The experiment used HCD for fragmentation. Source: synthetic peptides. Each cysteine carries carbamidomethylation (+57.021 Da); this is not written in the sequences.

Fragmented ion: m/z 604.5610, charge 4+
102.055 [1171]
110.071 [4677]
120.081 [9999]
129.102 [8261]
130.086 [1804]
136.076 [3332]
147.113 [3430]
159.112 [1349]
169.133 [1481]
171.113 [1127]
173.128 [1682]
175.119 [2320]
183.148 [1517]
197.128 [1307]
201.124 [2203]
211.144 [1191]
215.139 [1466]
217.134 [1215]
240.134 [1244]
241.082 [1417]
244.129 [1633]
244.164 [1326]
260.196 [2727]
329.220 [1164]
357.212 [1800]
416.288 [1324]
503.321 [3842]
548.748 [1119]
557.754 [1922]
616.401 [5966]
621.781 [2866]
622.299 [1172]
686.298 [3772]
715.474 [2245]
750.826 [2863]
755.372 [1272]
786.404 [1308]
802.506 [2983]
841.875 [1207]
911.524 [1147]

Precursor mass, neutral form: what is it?
Computed: 2414.215 Da. Method: (m/z − 1.00728) × 4.

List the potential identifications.
SSLKDSHTEEQEELSVLSGVIK
Confidence: almost certain, 99%

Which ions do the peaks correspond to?
102.055 (Imm-E) | 110.071 (Imm-H) | 129.102 (y1-H2O) | 130.086 (y1-NH3) | 147.113 (y1) | 173.128 (int(SL-CO)) | 201.124 (int(SL)) | 244.129 (int(KD)) | 260.196 (y2) | 329.220 (int(SLK)) | 357.212 (int(LKD)) | 416.288 (y4) | 503.321 (y5) | 548.748 (b10-H2O^2) | 557.754 (b10^2) | 616.401 (y6) | 621.781 (b11^2) | 686.298 (b12^2) | 715.474 (y7) | 750.826 (b13^2) | 755.372 (b7) | 802.506 (y8) | 841.875 (b15-H2O^2)

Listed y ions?
y1, y2, y4, y5, y6, y7 and y8.

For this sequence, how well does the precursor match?
The calculated m/z comes out at 604.5617, for an error of -1.1 ppm.

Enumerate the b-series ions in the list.
b7, b10, b11, b12 and b13.